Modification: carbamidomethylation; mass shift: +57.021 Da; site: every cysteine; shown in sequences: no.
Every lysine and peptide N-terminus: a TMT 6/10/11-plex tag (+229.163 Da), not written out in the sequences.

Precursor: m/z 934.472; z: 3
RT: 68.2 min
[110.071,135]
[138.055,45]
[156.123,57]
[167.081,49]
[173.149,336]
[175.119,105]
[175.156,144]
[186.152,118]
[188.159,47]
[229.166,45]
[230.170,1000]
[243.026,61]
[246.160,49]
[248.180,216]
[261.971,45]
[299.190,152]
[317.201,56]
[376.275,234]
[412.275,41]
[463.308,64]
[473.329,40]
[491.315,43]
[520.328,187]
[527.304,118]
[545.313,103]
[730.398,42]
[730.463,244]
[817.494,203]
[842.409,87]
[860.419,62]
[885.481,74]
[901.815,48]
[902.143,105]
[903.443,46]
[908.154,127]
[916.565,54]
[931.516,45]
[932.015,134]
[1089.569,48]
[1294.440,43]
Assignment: SLDEADS[Phospho]ENKEEVSPLGSK
Confidence: weak
Not ruled out: S[Phospho]LDEADSENKEEVSPLGSK (very weak)
Source protein: FYVE, RhoGEF and PH domain-containing protein 6 (FGD6, Q6ZV73) | Protein positions: 1197-1215 | Observed mass: 2800.394 Da
Assignments under the best match: 230.170 (tag ion), 730.463 (y(5)), 376.275 (y(1)), 817.494 (y(6)), 520.328 (y(3)), 527.304 (b(3)-H2O), 902.143 (p-H3PO4(3+) 13C), 545.313 (b(3)), 842.409 (b(6)-H2O), 463.308 (y(2)), 860.419 (b(6)), 317.201 (b(1)), 916.565 (y(7)), 901.815 (p-H3PO4(3+)), 412.275 (b(2)-H2O)

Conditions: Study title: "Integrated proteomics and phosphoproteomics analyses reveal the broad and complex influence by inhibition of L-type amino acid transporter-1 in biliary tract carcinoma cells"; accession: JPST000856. The sample was prepared from Homo sapiens. Sample conditions: strain: HuCCT1; material: biliary tract cancer cells; extract: IMAC phosphopeptide enrichment. The peptides come from proteins digested with trypsin. Instrument for these spectra: Q Exactive.